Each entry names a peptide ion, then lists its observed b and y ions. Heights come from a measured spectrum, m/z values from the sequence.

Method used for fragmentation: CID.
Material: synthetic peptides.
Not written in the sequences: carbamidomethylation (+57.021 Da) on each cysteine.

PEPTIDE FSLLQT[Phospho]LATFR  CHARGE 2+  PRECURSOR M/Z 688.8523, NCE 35
235.108,2% b2
304.182,1% y5++
322.187,18% y2
348.192,13% b3
423.235,99% y3
458.718,7% y7++
461.276,25% b4
494.272,100% y4
515.260,12% y8++
571.802,54% y9++
589.334,18% b5
607.356,43% y5
615.318,11% y10++
770.348,7% b6
788.370,24% y6
883.432,7% b7
916.429,25% y7
954.470,11% b8
1029.513,24% y8
1055.517,4% b9
1142.597,3% y9
1202.586,4% b10
1229.629,3% y10

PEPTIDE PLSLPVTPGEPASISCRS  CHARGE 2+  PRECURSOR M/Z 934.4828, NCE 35
298.176,11% b3
411.260,21% b4
508.313,2% b5
509.214,7% y4
580.772,7% y11++
607.381,6% b6
622.298,3% y5
631.296,5% y12++
680.830,4% y13++
708.429,14% b7
709.330,10% y6
729.356,52% y14++
785.898,21% y15++
805.482,1% b8
829.414,7% y16++
862.503,2% b9
877.420,25% y8
881.961,17% b17++
885.956,4% y17++
991.546,9% b10
1006.462,2% y9
1063.484,3% y10
1159.636,2% b12
1160.536,69% y11
1246.668,1% b13
1261.584,21% y12
1359.752,5% b14
1360.653,7% y13
1457.705,100% y14
1570.789,2% y15

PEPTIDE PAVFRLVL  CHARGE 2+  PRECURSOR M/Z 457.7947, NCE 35
169.097,26% b2
231.170,3% y2
268.166,11% b3
286.171,4% b5++
342.713,23% b6++
344.254,1% y3
392.247,100% b7++
415.234,2% b4
500.355,6% y4
571.335,4% b5
647.424,38% y5
684.419,17% b6
746.492,58% y6
783.488,13% b7
817.529,18% y7

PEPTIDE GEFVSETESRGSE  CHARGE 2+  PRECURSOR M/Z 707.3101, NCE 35
235.092,3% y2
292.114,12% y3
334.140,25% b3
433.208,22% b4
447.694,2% y8++
448.215,15% y4
491.210,1% y9++
520.240,12% b5
535.247,33% y5
540.744,8% y10++
561.757,12% b10++
590.267,13% b11++
614.278,38% y11++
633.784,94% b12++
649.283,20% b6
664.290,28% y6
678.799,5% y12++
750.330,10% b7
765.337,47% y7
879.373,14% b8
894.380,27% y8
966.405,10% b9
981.412,100% y9
1080.480,16% y10
1122.506,51% b10
1179.528,15% b11
1227.549,4% y11
1266.560,16% b12

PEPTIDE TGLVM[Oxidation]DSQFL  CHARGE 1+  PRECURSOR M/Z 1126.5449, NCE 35
407.229,1% y3
518.264,5% b5
633.291,18% b6
720.323,11% b7
756.323,15% y6
848.382,43% b8
855.392,9% y7
968.476,3% y8
995.450,100% b9
1025.497,3% y9

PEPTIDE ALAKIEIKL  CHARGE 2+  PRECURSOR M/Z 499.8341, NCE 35
185.128,18% b2
256.166,7% b3
260.197,25% y2
313.697,21% b6++
370.239,2% b7++
372.255,6% y6++
373.281,47% y3
384.261,8% b4
407.773,39% y7++
434.287,18% b8++
464.315,20% y8++
615.408,25% y5
626.387,72% b6
739.471,100% b7
743.503,13% y6
814.540,34% y7
867.566,22% b8

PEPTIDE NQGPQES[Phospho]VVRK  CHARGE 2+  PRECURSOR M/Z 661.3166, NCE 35
243.109,20% b2
300.130,9% b3
303.214,9% y2
397.183,2% b4
399.199,4% y6++
402.282,9% y3
463.229,9% y7++
501.351,15% y4
511.755,17% y8++
525.242,6% b5
540.266,100% y9++
588.264,31% b10++
604.295,85% y10++
654.284,10% b6
668.349,5% y5
797.392,6% y6
821.283,2% b7
920.351,2% b8
925.450,7% y7
1019.419,4% b9
1022.503,13% y8
1079.525,19% y9
1175.521,6% b10

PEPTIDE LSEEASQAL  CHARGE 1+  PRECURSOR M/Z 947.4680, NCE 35
330.166,4% b3
331.198,1% y3
418.230,3% y4
459.209,4% b4
489.267,4% y5
530.246,12% b5
617.278,7% b6
618.309,4% y6
745.336,50% b7
747.352,6% y7
816.373,100% b8
834.384,2% y8

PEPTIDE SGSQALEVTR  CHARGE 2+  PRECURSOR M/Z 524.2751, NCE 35
175.119,10% y1
232.093,6% b3
276.167,34% y2
309.184,2% y5++
344.703,2% y6++
360.151,10% b4
375.235,49% y3
408.732,32% y7++
431.188,45% b5
452.248,44% y8++
480.759,9% y9++
504.278,93% y4
544.273,20% b6
617.362,100% y5
673.315,20% b7
688.399,72% y6
772.384,18% b8
816.457,12% y7
873.431,11% b9
903.489,4% y8

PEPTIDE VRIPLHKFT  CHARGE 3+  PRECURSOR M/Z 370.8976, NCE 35
120.066,19% y1
128.592,8% b2++
185.134,2% b3++
233.660,47% b4++
256.177,53% b2
266.648,66% y4++
267.134,19% y2
290.202,5% b5++
323.190,3% y5++
358.732,61% b6++
395.229,34% y3
422.779,63% b7++
428.258,5% y7++
466.314,5% b4
496.314,100% b8++
506.309,82% y8++
532.288,74% y4
579.398,42% b5
645.372,5% y5
716.457,10% b6

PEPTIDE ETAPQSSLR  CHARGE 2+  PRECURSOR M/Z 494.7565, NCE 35
175.119,6% y1
231.098,1% b2
288.203,6% y2
302.135,2% b3
344.193,100% y6++
375.235,10% y3
379.711,9% y7++
399.187,1% b4
430.235,1% y8++
462.267,30% y4
590.326,4% y5
687.378,17% y6
758.416,5% y7
814.394,1% b8

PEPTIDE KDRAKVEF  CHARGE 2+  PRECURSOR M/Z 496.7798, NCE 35
166.086,3% y1
244.129,4% b2
295.129,2% y2
300.185,1% b5++
349.719,6% b6++
375.219,8% y6++
394.197,3% y3
400.230,5% b3
414.240,100% b7++
432.732,9% y7++
471.267,4% b4
522.292,1% y4
593.329,2% y5
599.362,13% b5
698.431,18% b6
749.430,13% y6
827.473,3% b7
864.457,6% y7

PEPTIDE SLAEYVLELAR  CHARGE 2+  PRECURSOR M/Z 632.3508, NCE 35
201.123,13% b2
246.156,26% y2
272.160,10% b3
359.240,29% y3
401.203,22% b4
432.253,2% y7++
488.283,78% y4
496.774,9% y8++
532.293,24% y9++
564.266,27% b5
588.835,51% y10++
601.367,100% y5
663.335,32% b6
700.435,55% y6
776.419,34% b7
863.499,67% y7
905.461,23% b8
992.541,26% y8
1018.546,45% b9
1063.578,48% y9
1089.583,19% b10